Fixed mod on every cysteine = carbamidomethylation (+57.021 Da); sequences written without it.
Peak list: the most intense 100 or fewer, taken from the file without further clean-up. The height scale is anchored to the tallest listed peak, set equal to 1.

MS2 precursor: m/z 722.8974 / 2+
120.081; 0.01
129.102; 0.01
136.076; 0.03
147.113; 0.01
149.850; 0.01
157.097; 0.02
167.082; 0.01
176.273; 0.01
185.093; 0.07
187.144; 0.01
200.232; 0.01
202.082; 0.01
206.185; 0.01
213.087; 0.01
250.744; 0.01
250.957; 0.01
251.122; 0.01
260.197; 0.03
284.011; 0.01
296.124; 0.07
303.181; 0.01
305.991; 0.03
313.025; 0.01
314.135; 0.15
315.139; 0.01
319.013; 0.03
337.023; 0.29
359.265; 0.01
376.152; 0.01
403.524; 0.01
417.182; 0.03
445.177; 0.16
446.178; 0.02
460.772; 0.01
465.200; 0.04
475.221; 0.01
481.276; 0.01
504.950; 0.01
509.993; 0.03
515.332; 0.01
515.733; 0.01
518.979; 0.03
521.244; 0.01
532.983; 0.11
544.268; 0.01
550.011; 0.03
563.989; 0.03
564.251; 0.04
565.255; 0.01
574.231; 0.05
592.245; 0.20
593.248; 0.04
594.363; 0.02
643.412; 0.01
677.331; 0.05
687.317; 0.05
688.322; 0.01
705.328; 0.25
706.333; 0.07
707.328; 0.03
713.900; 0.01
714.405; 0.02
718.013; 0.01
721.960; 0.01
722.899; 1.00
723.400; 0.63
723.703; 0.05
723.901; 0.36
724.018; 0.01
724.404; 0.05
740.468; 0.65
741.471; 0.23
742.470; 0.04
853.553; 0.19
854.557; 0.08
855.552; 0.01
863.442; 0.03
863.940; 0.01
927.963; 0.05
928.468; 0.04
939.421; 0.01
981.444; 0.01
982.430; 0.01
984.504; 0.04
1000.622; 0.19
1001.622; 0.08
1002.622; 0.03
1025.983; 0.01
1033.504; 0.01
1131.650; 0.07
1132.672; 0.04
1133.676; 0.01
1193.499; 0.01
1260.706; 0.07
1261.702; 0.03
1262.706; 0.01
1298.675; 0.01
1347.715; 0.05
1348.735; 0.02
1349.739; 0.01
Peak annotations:
* 147.113 = y1 +K
* 260.197 = y2 +L
* 359.265 = y3 +V
* 643.412 = y6 +ANV
* 740.468 = y7 +P
* 853.553 = y8 +I
* 1000.622 = y9 +F
* 1131.650 = y10 +M
* 1260.706 = y11 +E
* 185.093 = b2 +PS
* 314.135 = b3 +E
* 445.177 = b4 +M
* 592.245 = b5 +F
* 705.328 = b6 +I
* 1298.675 = b12
* 129.102 = y1-H2O
* 167.082 = b2-H2O
* 296.124 = b3-H2O
* 574.231 = b5-H2O
* 687.317 = b6-H2O
* 157.097 = a2
* 417.182 = a4
* 564.251 = a5
* 677.331 = a6
* 713.900 = precursor-H2O 2+
* 722.899 = precursor 2+
* 481.276 = internal-PANVV
* 521.244 = internal-EMFI
* 594.363 = internal-PANVVL
* 120.081 = Imm-F
* 315.139 = b3 isotope
* 446.178 = b4 isotope
* 565.255 = a5 isotope
* 593.248 = b5 isotope
* 688.322 = b6-H2O isotope
* 706.333 = b6 isotope
* 714.405 = precursor-H2O 2+ isotope
* 723.400 = precursor 2+ isotope
* 723.901 = precursor 2+ 2nd isotope
* 724.404 = precursor 2+ 3rd isotope
* 741.471 = y7 isotope
* 742.470 = y7 2nd isotope
* 854.557 = y8 isotope
* 1001.622 = y9 isotope
* 1002.622 = y9 2nd isotope
* 1261.702 = y11 isotope
* 1262.706 = y11 2nd isotope
Proposed sequence: PSEMFIPANVVLK (0.99)
Modifications: none
Calculated mass: 1443.7796 Da
Bonds covered: 9 of 12
Protein: Protein Hikeshi (HIKESHI, Q53FT3)
Organism: Homo sapiens
Neutral mass: 1443.780 Da
Order not shown by the fragments: P1-S2, A8-V10

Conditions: The specimen is from Homo sapiens. Fragmented by HCD.